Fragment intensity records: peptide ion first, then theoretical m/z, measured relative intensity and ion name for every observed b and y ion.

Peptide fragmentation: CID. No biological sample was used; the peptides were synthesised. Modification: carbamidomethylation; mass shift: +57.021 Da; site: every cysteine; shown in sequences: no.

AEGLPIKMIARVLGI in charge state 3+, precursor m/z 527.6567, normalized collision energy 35
```text
m/z=189.123, I=20 <y2>
m/z=201.087, I=50 <b2>
m/z=258.108, I=30 <b3>
m/z=371.193, I=50 <b4>
m/z=420.736, I=10 <b8²⁺>
m/z=436.773, I=20 <y8²⁺>
m/z=477.278, I=30 <b9²⁺>
m/z=500.820, I=160 <y9²⁺>
m/z=512.797, I=10 <b10²⁺>
m/z=557.377, I=20 <y5>
m/z=590.847, I=10 <b11²⁺>
m/z=605.889, I=430 <y11²⁺>
m/z=628.414, I=110 <y6>
m/z=640.381, I=30 <b12²⁺>
m/z=662.431, I=20 <y12²⁺>
m/z=690.942, I=999 <y13²⁺>
m/z=696.923, I=340 <b13²⁺>
m/z=725.434, I=120 <b14²⁺>
m/z=741.498, I=20 <y7>
m/z=755.463, I=50 <y14²⁺>
m/z=840.465, I=40 <b8>
```

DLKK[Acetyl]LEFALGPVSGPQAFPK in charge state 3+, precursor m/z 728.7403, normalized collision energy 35
```text
m/z=244.166, I=90 <y2>
m/z=344.195, I=20 <y6²⁺>
m/z=357.213, I=30 <b3>
m/z=391.234, I=110 <y3>
m/z=416.222, I=30 <y8²⁺>
m/z=462.271, I=40 <y4>
m/z=465.756, I=10 <y9²⁺>
m/z=494.279, I=80 <b8²⁺>
m/z=514.282, I=999 <y10²⁺>
m/z=527.319, I=30 <b4>
m/z=542.793, I=370 <y11²⁺>
m/z=550.821, I=170 <b9²⁺>
m/z=579.332, I=549 <b10²⁺>
m/z=599.335, I=120 <y12²⁺>
m/z=627.858, I=20 <b11²⁺>
m/z=634.854, I=40 <y13²⁺>
m/z=640.403, I=50 <b5>
m/z=677.392, I=390 <b12²⁺>
m/z=687.382, I=190 <y6>
m/z=708.388, I=120 <y14²⁺>
m/z=720.909, I=659 <b13²⁺>
m/z=744.404, I=989 <y7>
m/z=749.419, I=90 <b14²⁺>
m/z=769.445, I=50 <b6>
m/z=772.909, I=50 <y15²⁺>
m/z=797.946, I=20 <b15²⁺>
m/z=829.451, I=50 <y16²⁺>
m/z=831.436, I=370 <y8>
m/z=861.975, I=40 <b16²⁺>
m/z=897.493, I=290 <b17²⁺>
m/z=914.504, I=30 <y17²⁺>
m/z=916.514, I=70 <b7>
m/z=930.504, I=60 <y9>
m/z=971.028, I=839 <b18²⁺>
m/z=978.551, I=40 <y18²⁺>
m/z=987.551, I=100 <b8>
m/z=1019.554, I=30 <b19²⁺>
m/z=1027.557, I=539 <y10>
m/z=1084.579, I=210 <y11>
m/z=1100.635, I=240 <b9>
m/z=1157.656, I=430 <b10>
m/z=1197.663, I=40 <y12>
```

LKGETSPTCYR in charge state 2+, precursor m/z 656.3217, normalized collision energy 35
```text
m/z=242.186, I=80 <b2>
m/z=338.182, I=20 <y2>
m/z=428.250, I=50 <b4>
m/z=498.213, I=30 <y3>
m/z=529.298, I=100 <b5>
m/z=599.780, I=270 <y10²⁺>
m/z=616.330, I=100 <b6>
m/z=696.313, I=360 <y5>
m/z=783.345, I=280 <y6>
m/z=884.393, I=350 <y7>
m/z=974.461, I=10 <b9>
m/z=1013.436, I=90 <y8>
m/z=1070.457, I=999 <y9>
m/z=1137.525, I=20 <b10>
```

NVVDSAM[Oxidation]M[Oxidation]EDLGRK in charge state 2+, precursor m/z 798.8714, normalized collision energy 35
```text
m/z=313.187, I=143 <b3>
m/z=473.319, I=999 <y4>
m/z=585.268, I=571 <y10²⁺>
m/z=588.346, I=285 <y5>
m/z=642.782, I=143 <y11²⁺>
m/z=692.316, I=856 <y12²⁺>
m/z=741.850, I=285 <y13²⁺>
m/z=1011.460, I=143 <y8>
m/z=1124.423, I=571 <b10>
m/z=1169.529, I=428 <y10>
m/z=1284.556, I=428 <y11>
m/z=1383.624, I=143 <y12>
```

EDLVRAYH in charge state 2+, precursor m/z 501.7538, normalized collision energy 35
```text
m/z=156.077, I=294 <y1>
m/z=245.077, I=88 <b2>
m/z=319.140, I=88 <y2>
m/z=323.177, I=29 <y5²⁺>
m/z=358.161, I=59 <b3>
m/z=379.719, I=999 <y6²⁺>
m/z=390.177, I=88 <y3>
m/z=437.233, I=264 <y7²⁺>
m/z=546.278, I=294 <y4>
m/z=613.330, I=88 <b5>
m/z=645.347, I=264 <y5>
m/z=684.367, I=88 <b6>
m/z=758.431, I=147 <y6>
m/z=847.431, I=911 <b7>
```

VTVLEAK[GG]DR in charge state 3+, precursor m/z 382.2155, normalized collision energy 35
```text
m/z=175.119, I=20 <y1>
m/z=201.123, I=230 <b2>
m/z=266.646, I=20 <y3²⁺>
m/z=290.146, I=60 <y2>
m/z=302.164, I=90 <y4²⁺>
m/z=366.685, I=50 <y5²⁺>
m/z=413.276, I=20 <b4>
m/z=423.227, I=180 <y6²⁺>
m/z=472.762, I=999 <y7²⁺>
m/z=523.285, I=290 <y8²⁺>
m/z=532.284, I=30 <y3>
m/z=542.318, I=20 <b5>
m/z=603.321, I=50 <y4>
m/z=732.363, I=70 <y5>
m/z=845.448, I=20 <y6>
```

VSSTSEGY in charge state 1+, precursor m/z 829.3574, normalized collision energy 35
```text
m/z=239.103, I=32 <y2>
m/z=274.140, I=113 <b3>
m/z=368.145, I=97 <y3>
m/z=375.187, I=129 <b4>
m/z=455.177, I=322 <y4>
m/z=462.219, I=226 <b5>
m/z=556.225, I=532 <y5>
m/z=591.262, I=999 <b6>
m/z=643.257, I=854 <y6>
m/z=648.284, I=774 <b7>
m/z=730.289, I=177 <y7>
```

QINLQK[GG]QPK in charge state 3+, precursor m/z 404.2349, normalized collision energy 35
```text
m/z=147.113, I=20 <y1>
m/z=242.150, I=40 <b2>
m/z=244.166, I=490 <y2>
m/z=307.685, I=500 <y4²⁺>
m/z=356.193, I=50 <b3>
m/z=371.714, I=340 <y5²⁺>
m/z=372.224, I=310 <y3>
m/z=420.240, I=80 <b6²⁺>
m/z=428.256, I=250 <y6²⁺>
m/z=469.277, I=100 <b4>
m/z=484.270, I=30 <b7²⁺>
m/z=485.277, I=370 <y7²⁺>
m/z=532.796, I=40 <b8²⁺>
m/z=541.819, I=40 <y8²⁺>
m/z=597.336, I=999 <b5>
m/z=614.362, I=450 <y4>
m/z=742.421, I=30 <y5>
```

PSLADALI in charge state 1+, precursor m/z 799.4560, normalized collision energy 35
```text
m/z=298.176, I=30 <b3>
m/z=369.213, I=140 <b4>
m/z=484.240, I=609 <b5>
m/z=502.287, I=20 <y5>
m/z=555.277, I=310 <b6>
m/z=615.371, I=50 <y6>
m/z=668.361, I=999 <b7>
```

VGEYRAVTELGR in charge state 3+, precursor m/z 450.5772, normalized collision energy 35
```text
m/z=157.097, I=90 <b2>
m/z=232.140, I=80 <y2>
m/z=286.140, I=130 <b3>
m/z=288.161, I=100 <y5²⁺>
m/z=338.674, I=30 <b6²⁺>
m/z=345.224, I=160 <y3>
m/z=388.208, I=220 <b7²⁺>
m/z=438.732, I=80 <b8²⁺>
m/z=474.267, I=120 <y4>
m/z=503.254, I=70 <b9²⁺>
m/z=532.796, I=380 <y9²⁺>
m/z=559.796, I=50 <b10²⁺>
m/z=575.315, I=450 <y5>
m/z=588.306, I=80 <b11²⁺>
m/z=597.317, I=509 <y10²⁺>
m/z=605.304, I=20 <b5>
m/z=625.828, I=999 <y11²⁺>
m/z=674.383, I=10 <y6>
m/z=676.341, I=70 <b6>
m/z=775.410, I=70 <b7>
m/z=876.457, I=10 <b8>
m/z=1005.500, I=10 <b9>
```

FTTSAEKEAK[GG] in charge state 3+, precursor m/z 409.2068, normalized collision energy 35
```text
m/z=231.121, I=40 <y3²⁺>
m/z=249.123, I=240 <b2>
m/z=261.156, I=120 <y1>
m/z=295.169, I=50 <y4²⁺>
m/z=332.193, I=100 <y2>
m/z=350.171, I=10 <b3>
m/z=359.690, I=100 <y5²⁺>
m/z=383.193, I=40 <b7²⁺>
m/z=395.209, I=110 <y6²⁺>
m/z=437.203, I=30 <b4>
m/z=438.725, I=170 <y7²⁺>
m/z=447.714, I=60 <b8²⁺>
m/z=461.235, I=40 <y3>
m/z=483.232, I=70 <b9²⁺>
m/z=489.249, I=999 <y8²⁺>
m/z=508.240, I=40 <b5>
m/z=539.772, I=180 <y9²⁺>
m/z=589.330, I=30 <y4>
m/z=637.283, I=10 <b6>
m/z=718.373, I=30 <y5>
m/z=789.410, I=50 <y6>
```

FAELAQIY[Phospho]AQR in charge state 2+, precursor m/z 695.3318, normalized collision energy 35
```text
m/z=219.113, I=70 <b2>
m/z=303.178, I=70 <y2>
m/z=348.155, I=200 <b3>
m/z=374.215, I=200 <y3>
m/z=429.697, I=50 <y6²⁺>
m/z=461.239, I=220 <b4>
m/z=465.216, I=30 <y7²⁺>
m/z=521.758, I=60 <y8²⁺>
m/z=532.277, I=340 <b5>
m/z=586.279, I=220 <y9²⁺>
m/z=617.244, I=999 <y4>
m/z=621.798, I=60 <y10²⁺>
m/z=660.335, I=340 <b6>
m/z=730.328, I=649 <y5>
m/z=773.419, I=450 <b7>
m/z=858.387, I=250 <y6>
m/z=929.424, I=809 <y7>
m/z=1016.449, I=180 <b8>
m/z=1042.508, I=270 <y8>
m/z=1087.486, I=80 <b9>
m/z=1171.551, I=30 <y9>
m/z=1215.545, I=130 <b10>
m/z=1242.588, I=40 <y10>
```